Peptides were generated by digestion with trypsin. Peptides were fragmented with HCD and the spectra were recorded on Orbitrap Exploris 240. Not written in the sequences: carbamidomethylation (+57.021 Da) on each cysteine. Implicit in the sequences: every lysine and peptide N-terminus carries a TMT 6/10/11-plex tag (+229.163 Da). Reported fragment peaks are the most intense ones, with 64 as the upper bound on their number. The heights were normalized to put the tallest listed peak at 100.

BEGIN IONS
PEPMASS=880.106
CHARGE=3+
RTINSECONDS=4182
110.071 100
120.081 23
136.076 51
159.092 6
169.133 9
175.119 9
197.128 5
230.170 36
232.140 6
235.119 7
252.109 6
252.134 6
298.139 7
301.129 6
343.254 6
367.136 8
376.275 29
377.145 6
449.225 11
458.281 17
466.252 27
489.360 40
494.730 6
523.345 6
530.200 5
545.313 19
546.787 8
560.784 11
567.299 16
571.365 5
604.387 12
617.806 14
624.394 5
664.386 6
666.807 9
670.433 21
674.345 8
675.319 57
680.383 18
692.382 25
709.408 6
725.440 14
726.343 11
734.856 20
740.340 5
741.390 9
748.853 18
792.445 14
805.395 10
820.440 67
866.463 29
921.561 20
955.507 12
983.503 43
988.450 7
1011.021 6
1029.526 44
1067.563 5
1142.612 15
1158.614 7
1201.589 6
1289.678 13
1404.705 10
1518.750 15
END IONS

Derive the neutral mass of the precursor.
Using (m/z − 1.00728) × 3, the mass is 2637.296 Da.

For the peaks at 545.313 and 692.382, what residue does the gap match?
The spacing comes out at 147.069. That corresponds to phenylalanine (F), residue mass 147.068.

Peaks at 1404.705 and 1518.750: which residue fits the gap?
The two peaks differ by 114.045; this matches asparagine (N), residue mass 114.043.

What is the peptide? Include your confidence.
IDSFQYHNDFIYWLTPHGR (near certain)

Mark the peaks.
- 110.071: Imm-H
- 120.081: Imm-F
- 136.076: Imm-Y
- 159.092: Imm-W
- 175.119: y1
- 230.170: whole tag
- 232.140: y2
- 235.119: int. PH
- 252.109: int. HN
- 301.129: int. YH
- 343.254: b1
- 367.136: int. HND
- 377.145: int. NDF
- 449.225: y4-17
- 458.281: b2
- 466.252: y4
- 530.200: int. YHND
- 545.313: b3
- 560.784: b7^2
- 567.299: y5
- 617.806: b8^2
- 664.386: a4
- 666.807: b9-17^2
- 675.319: b9^2
- 680.383: y6
- 692.382: b4
- 740.340: b10-17^2
- 748.853: b10^2
- 792.445: a5
- 805.395: b11^2
- 820.440: b5
- 866.463: y7
- 955.507: a6
- 983.503: b6
- 1029.526: y8
- 1142.612: y9
- 1289.678: y10
- 1404.705: y11
- 1518.750: y12

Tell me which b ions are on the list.
b1, b2, b3, b4, b5, b6, b7, b8, b9, b10 and b11.